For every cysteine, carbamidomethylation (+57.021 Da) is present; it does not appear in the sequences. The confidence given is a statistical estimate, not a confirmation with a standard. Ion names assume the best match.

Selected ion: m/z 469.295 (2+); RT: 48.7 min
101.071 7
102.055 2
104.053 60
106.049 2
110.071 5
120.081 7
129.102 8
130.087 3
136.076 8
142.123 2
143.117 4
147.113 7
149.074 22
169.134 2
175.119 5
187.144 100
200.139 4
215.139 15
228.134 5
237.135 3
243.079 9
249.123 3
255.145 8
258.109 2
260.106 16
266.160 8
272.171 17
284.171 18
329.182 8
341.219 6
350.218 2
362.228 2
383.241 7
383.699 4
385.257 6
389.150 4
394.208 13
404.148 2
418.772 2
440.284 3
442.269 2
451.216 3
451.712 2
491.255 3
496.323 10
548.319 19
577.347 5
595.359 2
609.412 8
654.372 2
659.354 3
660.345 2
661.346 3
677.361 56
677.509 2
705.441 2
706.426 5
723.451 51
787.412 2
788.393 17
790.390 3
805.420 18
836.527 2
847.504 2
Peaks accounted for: y1 +K at 147.113; y2 +H at 284.171; y3 +V at 383.241; y4 +L at 496.323; y5 +I at 609.412; y6 +N at 723.451; y6++ at 362.228; y7 +I at 836.527; y7++ at 418.772; b2 +TI at 215.139; b3 +N at 329.182; b4 +I at 442.269; y1-H2O at 129.102; y1-NH3 at 130.087; y2-H2O at 266.160; y6-NH3 at 706.426; a2 at 187.144; INI internal at 341.219; LVH internal at 350.218; NILV internal at 440.284; imm. H at 110.071
What it could be:
#1 TINILVHK, probability 99%
Elemental formula: C43H76N12O11
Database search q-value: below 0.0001
Neutral mass: 936.575 Da
Residues whose order the peaks leave open: none

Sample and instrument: Enzyme: trypsin. Instrument used: Orbitrap Exploris 480. Fragmentation used: HCD.